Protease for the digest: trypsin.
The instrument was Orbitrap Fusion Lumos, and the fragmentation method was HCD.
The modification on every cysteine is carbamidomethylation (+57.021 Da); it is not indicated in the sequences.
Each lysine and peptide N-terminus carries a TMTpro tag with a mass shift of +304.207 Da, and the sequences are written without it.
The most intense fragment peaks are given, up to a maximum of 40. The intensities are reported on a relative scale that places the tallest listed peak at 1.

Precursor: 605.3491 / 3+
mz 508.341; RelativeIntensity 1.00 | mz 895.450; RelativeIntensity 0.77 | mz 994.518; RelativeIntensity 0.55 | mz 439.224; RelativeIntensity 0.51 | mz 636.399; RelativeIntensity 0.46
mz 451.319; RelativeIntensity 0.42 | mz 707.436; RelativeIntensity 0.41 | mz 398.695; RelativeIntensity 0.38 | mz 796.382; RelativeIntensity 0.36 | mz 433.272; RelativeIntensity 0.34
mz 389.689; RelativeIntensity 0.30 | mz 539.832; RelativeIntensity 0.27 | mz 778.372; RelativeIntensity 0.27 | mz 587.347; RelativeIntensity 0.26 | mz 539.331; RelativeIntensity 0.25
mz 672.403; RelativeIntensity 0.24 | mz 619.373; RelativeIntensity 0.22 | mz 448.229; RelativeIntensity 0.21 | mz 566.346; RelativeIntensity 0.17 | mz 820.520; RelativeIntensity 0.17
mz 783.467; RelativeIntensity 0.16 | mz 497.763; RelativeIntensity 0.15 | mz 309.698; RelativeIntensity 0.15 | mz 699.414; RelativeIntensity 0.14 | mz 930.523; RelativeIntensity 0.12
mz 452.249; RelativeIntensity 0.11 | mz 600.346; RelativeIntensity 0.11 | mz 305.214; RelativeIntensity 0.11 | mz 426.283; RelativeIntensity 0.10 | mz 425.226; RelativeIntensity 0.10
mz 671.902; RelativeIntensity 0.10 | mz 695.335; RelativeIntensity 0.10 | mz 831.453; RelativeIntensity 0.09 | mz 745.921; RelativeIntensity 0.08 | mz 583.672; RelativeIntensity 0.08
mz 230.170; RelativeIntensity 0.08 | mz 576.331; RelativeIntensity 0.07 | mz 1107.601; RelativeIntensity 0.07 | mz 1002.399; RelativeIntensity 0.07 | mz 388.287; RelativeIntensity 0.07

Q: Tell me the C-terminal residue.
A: Residue: lysine (K).

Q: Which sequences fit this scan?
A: M[Oxidation]QDTVVLAQGK
Confidence: confident

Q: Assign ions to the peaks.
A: 451.32 -> y1+ | 508.34 -> y2+ | 636.40 -> y3+ | 707.44 -> y4+ | 820.52 -> y5+ | 452.25 -> b1+ | 695.34 -> b3+ | 796.38 -> b4+ | 895.45 -> b5+ | 994.52 -> b6+ | 1107.60 -> b7+ | 619.37 -> y3-NH3+ | 778.37 -> b4-H2O+ | 831.45 -> b5-CH4SO+ | 930.52 -> b6-CH4SO+ | 305.21 -> cleaved tag

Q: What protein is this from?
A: Liprin-beta-1 (PPFIBP1, Q86W92), residues 339 to 349.

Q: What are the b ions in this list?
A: b1, b3, b4, b5, b6 and b7.

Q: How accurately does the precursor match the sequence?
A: The theoretical value, m/z 605.3494, yields a relative error of -0.5 ppm.